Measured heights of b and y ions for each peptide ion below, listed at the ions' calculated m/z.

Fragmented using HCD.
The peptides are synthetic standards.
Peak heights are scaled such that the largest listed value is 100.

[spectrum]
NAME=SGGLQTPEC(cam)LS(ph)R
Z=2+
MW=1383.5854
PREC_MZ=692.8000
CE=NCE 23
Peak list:
175.119;7 y(1)
202.082;6 b(3)
315.166;21 b(4)
342.117;4 y(2)
443.225;23 b(5)
535.720;7 y(8) 2+
544.273;39 b(6)
620.773;6 y(10) 2+
841.327;100 y(6)
942.375;52 y(7)
1070.434;9 y(8)

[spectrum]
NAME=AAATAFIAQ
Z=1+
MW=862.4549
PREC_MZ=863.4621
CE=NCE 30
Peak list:
147.076;21 y(1)
214.119;14 b(3)
218.114;40 y(2)
315.166;37 b(4)
386.203;62 b(5)
478.266;20 y(4)
533.272;100 b(6)
646.356;31 b(7)
717.393;10 b(8)

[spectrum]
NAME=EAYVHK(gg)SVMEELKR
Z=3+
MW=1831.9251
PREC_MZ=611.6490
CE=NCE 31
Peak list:
175.119;24 y(1)
201.087;17 b(2)
303.214;10 y(2)
364.150;11 b(3)
403.215;24 y(6) 2+
416.298;19 y(3)
452.750;5 y(7) 2+
465.227;5 b(7) 2+
496.266;4 y(8) 2+
617.335;24 y(9) 2+
674.383;74 y(5)
685.864;83 y(10) 2+
735.398;38 y(11) 2+
805.424;100 y(6)
816.930;53 y(12) 2+
852.448;16 y(13) 2+
904.492;16 y(7)
929.448;6 b(7)
991.524;25 y(8)
1028.516;6 b(8)
1233.662;10 y(9)

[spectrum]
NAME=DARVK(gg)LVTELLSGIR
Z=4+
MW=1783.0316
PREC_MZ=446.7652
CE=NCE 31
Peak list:
175.119;8 y(1)
216.632;5 y(4) 2+
273.174;2 y(5) 2+
288.203;4 y(2)
342.693;3 b(5) 2+
343.172;2 b(3)
345.224;22 y(3)
399.235;4 b(6) 2+
432.257;100 y(4)
442.241;6 b(4)
448.769;4 b(7) 2+
499.293;6 b(8) 2+
545.341;24 y(5)
563.814;14 b(9) 2+
620.356;10 b(10) 2+
658.425;3 y(6)
684.379;6 b(5)
797.463;7 b(6)
888.515;2 y(8)
896.531;11 b(7)
997.579;2 b(8)
1126.621;4 b(9)

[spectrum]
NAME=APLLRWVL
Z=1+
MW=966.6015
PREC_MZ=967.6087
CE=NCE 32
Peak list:
169.097;14 b(2)
282.181;36 b(3)
395.265;23 b(4)
417.250;4 y(3)
551.366;100 b(5)
573.351;14 y(4)
686.435;13 y(5)
737.446;20 b(6)
799.519;6 y(6)
836.514;46 b(7)

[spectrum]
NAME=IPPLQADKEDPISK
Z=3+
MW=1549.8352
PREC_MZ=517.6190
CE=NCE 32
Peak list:
147.113;8 y(1)
211.144;30 b(2)
234.145;33 y(2)
308.197;2 b(3)
347.229;2 y(3)
408.727;5 y(7) 2+
444.282;64 y(4)
554.288;3 b(10) 2+
559.309;6 y(5)
565.788;11 y(10) 2+
602.814;8 b(11) 2+
622.330;20 y(11) 2+
670.856;100 y(12) 2+
688.351;6 y(6)
719.383;47 y(13) 2+
816.446;3 y(7)
931.473;3 y(8)
1002.510;6 y(9)
1107.568;5 b(10)
1130.569;5 y(10)